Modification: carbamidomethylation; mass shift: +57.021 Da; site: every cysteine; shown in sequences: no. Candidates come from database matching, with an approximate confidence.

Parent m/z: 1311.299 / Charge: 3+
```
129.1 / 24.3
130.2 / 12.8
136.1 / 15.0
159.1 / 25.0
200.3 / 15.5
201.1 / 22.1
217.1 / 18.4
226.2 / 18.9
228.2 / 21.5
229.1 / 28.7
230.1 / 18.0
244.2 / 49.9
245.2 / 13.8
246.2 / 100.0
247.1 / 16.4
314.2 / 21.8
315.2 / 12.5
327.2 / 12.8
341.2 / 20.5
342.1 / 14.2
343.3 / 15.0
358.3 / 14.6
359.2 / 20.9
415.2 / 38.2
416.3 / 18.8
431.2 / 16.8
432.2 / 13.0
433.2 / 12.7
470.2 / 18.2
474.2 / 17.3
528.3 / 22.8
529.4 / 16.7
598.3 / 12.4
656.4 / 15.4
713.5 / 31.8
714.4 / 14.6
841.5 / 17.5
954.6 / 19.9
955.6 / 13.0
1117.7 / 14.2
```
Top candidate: MNIDTDTQWATWEGVLNYYKANEAYLQGQLGNPK, probability 0.90
Modified residues: none
Elemental formula: C176H259N45O56S
Theoretical neutral mass: 3930.8523 Da
Explained intensity: 58%
Cleavages seen: 12 of 33
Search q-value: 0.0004
Protein: Fructose-bisphosphate aldolase class 2 (fbaA, P0AB72)
Residues: 286-319
Observed mass: 3930.875 Da
Stretches of unproven order: M1-N2, T5-A24, P33-K34
Peak assignments: 246.2 b2, 244.2 y2, 415.2 y4, 713.5 y7, 159.1 W immonium, 129.1 y1-H2O, 528.3 y5, 359.2 b3, 341.2 b3-H2O or y3-NH3, 954.6 y9, 226.2 y2-H2O, 841.5 y8, 474.2 b4, 656.4 y6, 136.1 Y immonium, 714.4 y7 M+1, 358.3 y3, 1117.7 y10, 955.6 y9 M+1

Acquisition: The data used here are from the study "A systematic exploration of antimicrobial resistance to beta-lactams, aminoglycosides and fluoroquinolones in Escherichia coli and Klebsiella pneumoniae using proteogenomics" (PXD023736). The analysed material came from Escherichia coli. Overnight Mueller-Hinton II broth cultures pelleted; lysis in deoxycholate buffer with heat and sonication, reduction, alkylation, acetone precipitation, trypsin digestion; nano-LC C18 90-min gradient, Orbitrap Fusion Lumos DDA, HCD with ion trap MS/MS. Sample conditions: material: cell pellet; medium: Mueller-Hinton II broth; time: overnight culture. Digestion enzyme: trypsin. Tandem mass spectra were obtained on Orbitrap Fusion Lumos by means of HCD fragmentation. Expect fragment mass errors of up to 0.5 m/z.